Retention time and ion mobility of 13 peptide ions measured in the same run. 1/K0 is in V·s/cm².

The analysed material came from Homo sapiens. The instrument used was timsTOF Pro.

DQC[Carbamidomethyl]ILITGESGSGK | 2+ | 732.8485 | 43.5 min | 0.987
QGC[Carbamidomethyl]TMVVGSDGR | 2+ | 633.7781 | 27.1 min | 0.901
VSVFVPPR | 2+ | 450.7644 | 44.0 min | 0.774
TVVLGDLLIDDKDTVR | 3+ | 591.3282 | 71.1 min | 0.925
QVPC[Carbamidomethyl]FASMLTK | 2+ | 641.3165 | 65.1 min | 0.931
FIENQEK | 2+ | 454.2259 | 21.7 min | 0.805
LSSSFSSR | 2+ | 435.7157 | 21.0 min | 0.774
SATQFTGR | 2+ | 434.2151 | 16.4 min | 0.770
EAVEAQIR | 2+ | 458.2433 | 25.2 min | 0.795
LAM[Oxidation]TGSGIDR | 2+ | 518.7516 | 21.6 min | 0.837
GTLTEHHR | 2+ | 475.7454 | 13.8 min | 0.824
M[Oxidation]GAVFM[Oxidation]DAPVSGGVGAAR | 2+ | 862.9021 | 48.8 min | 1.074
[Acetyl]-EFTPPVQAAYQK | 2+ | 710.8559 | 59.8 min | 0.966